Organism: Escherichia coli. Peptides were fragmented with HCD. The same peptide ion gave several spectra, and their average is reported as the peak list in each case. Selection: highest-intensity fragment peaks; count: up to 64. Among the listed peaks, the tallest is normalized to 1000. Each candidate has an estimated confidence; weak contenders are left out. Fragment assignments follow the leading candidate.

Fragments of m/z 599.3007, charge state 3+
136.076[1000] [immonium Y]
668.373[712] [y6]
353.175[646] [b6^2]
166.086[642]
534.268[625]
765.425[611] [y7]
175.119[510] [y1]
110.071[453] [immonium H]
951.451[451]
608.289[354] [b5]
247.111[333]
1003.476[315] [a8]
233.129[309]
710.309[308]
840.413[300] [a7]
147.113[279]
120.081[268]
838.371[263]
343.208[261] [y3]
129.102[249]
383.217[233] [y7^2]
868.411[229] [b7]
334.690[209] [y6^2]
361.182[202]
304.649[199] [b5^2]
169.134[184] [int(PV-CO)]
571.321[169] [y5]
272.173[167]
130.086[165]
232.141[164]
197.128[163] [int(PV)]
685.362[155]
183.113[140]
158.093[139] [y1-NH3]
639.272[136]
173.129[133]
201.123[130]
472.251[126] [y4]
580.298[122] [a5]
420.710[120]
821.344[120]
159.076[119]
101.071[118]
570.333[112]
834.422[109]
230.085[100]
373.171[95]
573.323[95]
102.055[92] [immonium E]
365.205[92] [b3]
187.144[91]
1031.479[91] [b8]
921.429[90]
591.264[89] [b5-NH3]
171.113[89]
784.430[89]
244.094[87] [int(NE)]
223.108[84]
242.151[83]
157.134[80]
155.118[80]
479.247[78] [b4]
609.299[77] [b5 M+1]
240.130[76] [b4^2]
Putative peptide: ARHNEPYYPPVEPAR - 99%
Modified residues: none | Elemental formula: C81H118N24O23 | Calculated monoisotopic mass: 1794.8802 Da | Share of listed intensity explained: 53% | Organism: Escherichia coli | Stretches of unproven order: A1-H3, P13-A14